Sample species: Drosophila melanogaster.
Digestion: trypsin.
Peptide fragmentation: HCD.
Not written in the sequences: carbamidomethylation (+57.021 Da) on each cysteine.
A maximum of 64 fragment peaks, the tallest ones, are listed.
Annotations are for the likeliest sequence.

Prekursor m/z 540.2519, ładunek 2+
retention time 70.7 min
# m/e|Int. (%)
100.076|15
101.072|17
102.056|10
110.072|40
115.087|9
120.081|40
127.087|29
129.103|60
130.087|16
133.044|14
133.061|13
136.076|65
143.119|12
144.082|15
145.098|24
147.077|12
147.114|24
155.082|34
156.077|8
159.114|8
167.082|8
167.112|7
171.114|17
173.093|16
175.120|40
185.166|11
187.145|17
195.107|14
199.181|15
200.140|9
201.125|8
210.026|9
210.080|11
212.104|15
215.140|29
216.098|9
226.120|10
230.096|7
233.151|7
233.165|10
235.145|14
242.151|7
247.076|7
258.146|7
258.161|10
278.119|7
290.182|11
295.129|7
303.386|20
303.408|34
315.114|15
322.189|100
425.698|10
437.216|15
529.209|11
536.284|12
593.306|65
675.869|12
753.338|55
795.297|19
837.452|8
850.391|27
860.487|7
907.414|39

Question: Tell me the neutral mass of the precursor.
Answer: The calculation (m/z − 1.00728) × 2 returns 1078.489 Da.

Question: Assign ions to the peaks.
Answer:
y1 175.120
y2 322.189
y3 437.216
y4 536.284
y5 593.306
y6 753.338
y7 850.391
y7²⁺ 425.698
y8 907.414
b2 173.093
b2-H2O 155.082
b3-H2O 212.104
a2 145.098
GPC internal 315.114
PCGVD internal 529.209
F immonium 120.081
C(cam) immonium 133.044

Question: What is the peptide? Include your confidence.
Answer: ATGPCGVDFR 0.99

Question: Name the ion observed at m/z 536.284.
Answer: The peak at m/z 536.284 is y4: the last 4 residues (VDFR), charge 1+.